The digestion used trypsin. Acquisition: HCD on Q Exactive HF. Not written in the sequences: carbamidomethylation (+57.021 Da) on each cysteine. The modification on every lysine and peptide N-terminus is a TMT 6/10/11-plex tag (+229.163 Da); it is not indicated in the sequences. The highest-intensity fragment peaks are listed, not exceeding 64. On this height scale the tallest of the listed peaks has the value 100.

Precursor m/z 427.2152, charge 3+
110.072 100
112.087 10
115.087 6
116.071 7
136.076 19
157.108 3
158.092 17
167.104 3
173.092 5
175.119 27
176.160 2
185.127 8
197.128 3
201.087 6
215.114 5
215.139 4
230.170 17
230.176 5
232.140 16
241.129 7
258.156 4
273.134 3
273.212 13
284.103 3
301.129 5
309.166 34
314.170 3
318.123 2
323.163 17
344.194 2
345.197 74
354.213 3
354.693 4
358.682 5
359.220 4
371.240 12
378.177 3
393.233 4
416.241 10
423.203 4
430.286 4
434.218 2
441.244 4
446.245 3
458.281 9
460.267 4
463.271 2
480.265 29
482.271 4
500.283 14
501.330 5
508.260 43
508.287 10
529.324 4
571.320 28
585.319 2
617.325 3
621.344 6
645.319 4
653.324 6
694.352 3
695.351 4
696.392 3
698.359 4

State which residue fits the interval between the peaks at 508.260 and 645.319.
Subtraction gives 137.059, which matches the residue mass of histidine (H) (137.059).

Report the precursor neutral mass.
1278.624 Da, where the mass equals 3 times (m/z − 1.00728).

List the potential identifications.
DYHAELM(ox)R
Assignment confidence: confident

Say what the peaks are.
110.072 immonium H, 345.197 b1, 508.260 b2, 480.265 a2, 571.320 y5-CH4SO, 175.119 y1, 136.076 immonium Y, 158.092 y1-NH3, 323.163 b3^2, 230.170 whole tag, 500.283 y4-CH4SO, 371.240 y3-CH4SO, 112.087 immonium R-NH3, 201.087 int(AE), 358.682 b4^2, 301.129 int(YH), 173.092 int(AE-CO), 645.319 b3, 258.156 y2-CH4SO, 423.203 b5^2, 273.134 int(YH-CO), 314.170 int(AEL), 378.177 y6-NH3^2, 617.325 a3, 157.108 y1-H2O

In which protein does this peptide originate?
Dystonin (DST, Q03001), residues 739 to 746.

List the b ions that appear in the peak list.
b1, b2, b3, b4 and b5.

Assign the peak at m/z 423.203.
The ion b5^2 accounts for m/z 423.203: the first 5 residues (DYHAE), charge 2+.

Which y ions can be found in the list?
y1.